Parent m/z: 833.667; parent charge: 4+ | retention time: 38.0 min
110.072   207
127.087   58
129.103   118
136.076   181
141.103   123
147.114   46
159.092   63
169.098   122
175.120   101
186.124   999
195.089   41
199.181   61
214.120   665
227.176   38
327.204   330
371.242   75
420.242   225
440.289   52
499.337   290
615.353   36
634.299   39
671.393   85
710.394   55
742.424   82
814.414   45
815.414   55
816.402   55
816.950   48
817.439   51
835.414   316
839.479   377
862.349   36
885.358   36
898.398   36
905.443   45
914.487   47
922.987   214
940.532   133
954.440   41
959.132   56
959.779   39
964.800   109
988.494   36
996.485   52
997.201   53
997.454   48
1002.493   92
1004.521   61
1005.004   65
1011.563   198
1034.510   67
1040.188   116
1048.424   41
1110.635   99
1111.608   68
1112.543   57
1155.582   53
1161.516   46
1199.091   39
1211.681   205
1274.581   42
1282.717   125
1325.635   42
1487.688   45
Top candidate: NVIIWGN[Deamidated]HSSSQYPDVNHATVATPAGDKPVR, probability 0.85
PTMs: deamidation on N7
Molecular formula: C146H223N43O47
Cleavages seen: 20 of 30
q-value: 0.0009
Neutral mass: 3330.639 Da
Fragment ions:
186.124  y3++
214.120  b2
839.479  y8
327.204  b3
499.337  y4
420.242  y8++
922.987  y18++
110.072  imm H
1211.681  y12
1011.563  y10
136.076  imm Y
940.532  y9
1282.717  y13
141.103  int PA-CO
169.098  int PA
1040.188  y29+++
964.800  y27+++
175.120  y1
1110.635  y11
1002.493  y28+++
671.393  y6
742.424  y7
371.242  y3
159.092  imm W
1004.521  y19++
199.181  int II-CO
710.394  y14++
1155.582  y22++
440.289  b4
816.950  y16++
1487.688  b13
1199.091  y23++
634.299  int PDVNHA
227.176  int II

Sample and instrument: Proteins were cut into peptides with trypsin. MS2 fragmentation method: HCD.